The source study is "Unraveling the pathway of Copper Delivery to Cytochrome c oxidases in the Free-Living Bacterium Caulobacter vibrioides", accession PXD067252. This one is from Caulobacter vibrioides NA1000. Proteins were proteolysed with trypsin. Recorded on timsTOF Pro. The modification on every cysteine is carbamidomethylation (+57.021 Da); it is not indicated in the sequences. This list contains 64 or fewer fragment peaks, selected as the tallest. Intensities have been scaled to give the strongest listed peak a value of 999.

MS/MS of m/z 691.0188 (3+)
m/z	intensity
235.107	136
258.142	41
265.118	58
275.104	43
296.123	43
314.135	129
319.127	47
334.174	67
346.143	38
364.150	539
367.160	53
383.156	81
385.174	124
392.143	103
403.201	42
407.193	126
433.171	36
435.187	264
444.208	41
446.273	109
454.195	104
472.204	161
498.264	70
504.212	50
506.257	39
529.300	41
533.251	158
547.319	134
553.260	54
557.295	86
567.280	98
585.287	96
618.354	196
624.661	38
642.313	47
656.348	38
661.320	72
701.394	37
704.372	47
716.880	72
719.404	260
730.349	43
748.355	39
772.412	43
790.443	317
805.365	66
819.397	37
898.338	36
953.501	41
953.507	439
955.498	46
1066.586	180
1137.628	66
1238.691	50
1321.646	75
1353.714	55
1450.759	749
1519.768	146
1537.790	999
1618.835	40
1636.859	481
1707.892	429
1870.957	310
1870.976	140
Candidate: AEYAVSPDTAIYATATGNKK
Match probability: 99%
Mods: none; Matched intensity: 75%; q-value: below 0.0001; Species: Caulobacter vibrioides; Measured neutral mass: 2070.035 Da
Fragment matches:
235.107	136	internal-YA
258.142	41	?
265.118	58	?
275.104	43	?
296.123	43	internal-PDT-H2O
314.135	129	internal-PDT
319.127	47	?
334.174	67	internal-YAV
346.143	38	b3-H2O
364.150	539	b3
367.160	53	?
383.156	81	?
385.174	124	internal-PDTA
392.143	103	?
403.201	42	?
407.193	126	a4
433.171	36	?
435.187	264	b4
444.208	41	?
446.273	109	y4
454.195	104	?
472.204	161	?
498.264	70	?
504.212	50	?
506.257	39	?
529.300	41	?
533.251	158	?
547.319	134	y5
553.260	54	?
557.295	86	?
567.280	98	?
585.287	96	?
618.354	196	y6
624.661	38	?
642.313	47	?
656.348	38	?
661.320	72	internal-PDTAIY
701.394	37	y7-H2O
704.372	47	?
716.880	72	y14-H2O++
719.404	260	y7
730.349	43	?
748.355	39	?
772.412	43	?
790.443	317	y8
805.365	66	?
819.397	37	?
898.338	36	?
953.501	41	?
953.507	439	y9
955.498	46	?
1066.586	180	y10
1137.628	66	y11
1238.691	50	y12
1321.646	75	?
1353.714	55	y13
1450.759	749	y14
1519.768	146	y15-H2O
1537.790	999	y15
1618.835	40	y16-H2O
1636.859	481	y16
1707.892	429	y17
1870.957	310	y18
1870.976	140	?